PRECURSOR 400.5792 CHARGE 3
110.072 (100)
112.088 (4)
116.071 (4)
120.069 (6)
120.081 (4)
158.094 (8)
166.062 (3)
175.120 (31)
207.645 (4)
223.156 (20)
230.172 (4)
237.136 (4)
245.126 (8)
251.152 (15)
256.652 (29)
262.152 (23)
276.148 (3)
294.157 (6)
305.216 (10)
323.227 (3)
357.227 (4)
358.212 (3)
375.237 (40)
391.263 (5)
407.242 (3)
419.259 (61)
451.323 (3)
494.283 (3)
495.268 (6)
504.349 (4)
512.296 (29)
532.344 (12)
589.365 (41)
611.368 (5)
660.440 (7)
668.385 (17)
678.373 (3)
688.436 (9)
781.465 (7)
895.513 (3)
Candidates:
1. (+304.21)-NLGVHISR | 99%
Backbone bonds with an ion: 7 of 7
Neutral mass: 1198.716 Da
What each peak is:
110.072 (100) immonium H
112.088 (4) immonium R-NH3
116.071 (4) none
120.069 (6) none
120.081 (4) none
158.094 (8) y_1-NH3
166.062 (3) none
175.120 (31) y_1
207.645 (4) none
223.156 (20) internal HI-CO
230.172 (4) none
237.136 (4) internal VH
245.126 (8) y_2-NH3
251.152 (15) internal HI
256.652 (29) y_4 2+
262.152 (23) y_2
276.148 (3) none
294.157 (6) internal GVH
305.216 (10) cleaved tag
323.227 (3) none
357.227 (4) y_3-H2O
358.212 (3) y_3-NH3
375.237 (40) y_3
391.263 (5) a_1
407.242 (3) internal LGVH
419.259 (61) b_1
451.323 (3) none
494.283 (3) y_4-H2O
495.268 (6) y_4-NH3
504.349 (4) a_2
512.296 (29) y_4
532.344 (12) b_2
589.365 (41) b_3
611.368 (5) y_5
660.440 (7) a_4
668.385 (17) y_6
678.373 (3) none
688.436 (9) b_4
781.465 (7) y_7
895.513 (3) none

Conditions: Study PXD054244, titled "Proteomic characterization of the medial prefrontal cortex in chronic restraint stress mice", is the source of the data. Sample from Mus musculus. The sample: material: medial prefrontal cortex. The digest was prepared with trypsin. The instrument used was Orbitrap Fusion Lumos.